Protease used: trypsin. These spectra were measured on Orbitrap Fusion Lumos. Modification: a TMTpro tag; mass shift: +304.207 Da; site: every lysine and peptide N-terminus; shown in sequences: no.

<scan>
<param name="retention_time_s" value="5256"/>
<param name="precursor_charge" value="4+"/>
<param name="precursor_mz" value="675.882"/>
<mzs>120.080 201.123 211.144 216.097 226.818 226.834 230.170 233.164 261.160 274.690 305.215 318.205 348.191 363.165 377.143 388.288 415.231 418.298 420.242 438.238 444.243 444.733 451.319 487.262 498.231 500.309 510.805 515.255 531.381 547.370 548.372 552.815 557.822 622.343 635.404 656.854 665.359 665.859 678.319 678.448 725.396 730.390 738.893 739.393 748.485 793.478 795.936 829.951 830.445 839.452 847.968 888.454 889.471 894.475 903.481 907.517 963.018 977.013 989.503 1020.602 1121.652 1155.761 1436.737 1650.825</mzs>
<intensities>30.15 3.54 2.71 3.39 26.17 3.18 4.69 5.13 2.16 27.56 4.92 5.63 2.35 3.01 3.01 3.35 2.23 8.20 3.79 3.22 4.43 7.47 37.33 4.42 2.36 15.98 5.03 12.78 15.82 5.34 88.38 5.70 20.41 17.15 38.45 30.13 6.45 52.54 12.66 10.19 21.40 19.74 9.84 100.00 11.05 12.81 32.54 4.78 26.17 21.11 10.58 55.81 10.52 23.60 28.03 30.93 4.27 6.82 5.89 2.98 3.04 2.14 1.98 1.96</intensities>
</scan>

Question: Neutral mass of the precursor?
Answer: With 1.00728 as the proton mass, (m/z − 1.00728) × 4 = 2699.499 Da.

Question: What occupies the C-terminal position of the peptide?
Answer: Lysine (K)

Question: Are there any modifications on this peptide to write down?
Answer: No reportable modification.

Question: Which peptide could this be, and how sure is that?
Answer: DFKDESFISQFLSPK
ID confidence: 99%

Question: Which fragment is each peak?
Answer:
- 739.393: b7²⁺
- 548.372: y2
- 665.859: b6²⁺
- 635.404: y3
- 451.319: y1
- 795.936: b8²⁺
- 120.080: imm F
- 656.854: b6-H2O²⁺
- 903.481: b10²⁺
- 274.690: y2²⁺
- 830.445: b9-H2O²⁺
- 894.475: b10-H2O²⁺
- 839.452: b9²⁺
- 557.822: b4²⁺
- 730.390: b7-H2O²⁺
- 622.343: b5²⁺
- 500.309: b3²⁺
- 748.485: y4
- 977.013: b11²⁺
- 318.205: y3²⁺
- 233.164: int(FI-CO)
- 305.215: intact tag
- 420.242: b1
- 201.123: int(IS)
- 216.097: int(SQ)
- 363.165: int(SQF)
- 348.191: int(SFI)
- 261.160: int(FI)

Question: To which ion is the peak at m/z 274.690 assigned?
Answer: m/z 274.690 corresponds to y2²⁺, i.e. the last 2 residues (PK), charge 2+.

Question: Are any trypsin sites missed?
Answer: The enzyme failed to cut after K3, giving a count of 1.

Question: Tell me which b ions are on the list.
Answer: b1, b3, b4, b5, b6, b7, b8, b9, b10 and b11.